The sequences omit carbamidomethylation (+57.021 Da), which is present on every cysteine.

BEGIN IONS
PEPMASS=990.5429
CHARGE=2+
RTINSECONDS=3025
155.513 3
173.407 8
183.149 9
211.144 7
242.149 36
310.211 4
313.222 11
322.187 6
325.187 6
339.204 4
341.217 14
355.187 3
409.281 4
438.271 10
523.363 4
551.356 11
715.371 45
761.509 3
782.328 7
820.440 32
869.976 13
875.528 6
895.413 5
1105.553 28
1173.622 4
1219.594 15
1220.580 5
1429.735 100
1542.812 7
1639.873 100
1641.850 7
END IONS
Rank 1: AGIVPIPLNPLLSEEDFR
P(correct): 0.99
Alternatives: none in contention
Calculated mass: 1979.0728 Da
Mass error: -0.8 ppm
Observed mass: 1979.071 Da
Fragment assignments: 1639.873 y14, 1429.735 y12, 715.371 y12^2, 242.149 b3, 820.440 y14^2, 1105.553 y9, 1219.594 y10, 341.217 b4, 869.976 y15^2, 313.222 a4, 551.356 b6, 438.271 b5, 183.149 internal PI-CO, 782.328 y6, 1641.850 b16-NH3, 1542.812 y13, 211.144 internal PI, 325.187 internal PLN, 875.528 b9, 322.187 y2, 895.413 y7, 310.211 internal IVP, 523.363 a6

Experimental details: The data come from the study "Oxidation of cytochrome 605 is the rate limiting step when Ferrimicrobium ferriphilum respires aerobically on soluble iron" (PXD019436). The biological source of the sample is Ferrimicrobium acidiphilum DSM 19497. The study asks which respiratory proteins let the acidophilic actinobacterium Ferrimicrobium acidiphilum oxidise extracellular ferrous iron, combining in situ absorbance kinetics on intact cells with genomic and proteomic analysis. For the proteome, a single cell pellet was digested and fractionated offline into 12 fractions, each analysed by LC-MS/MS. Recorded for this sample: strain: DSM 19497; material: cells. Peptides were produced with trypsin as the protease. Fragmentation by HCD; spectra measured on Orbitrap Fusion.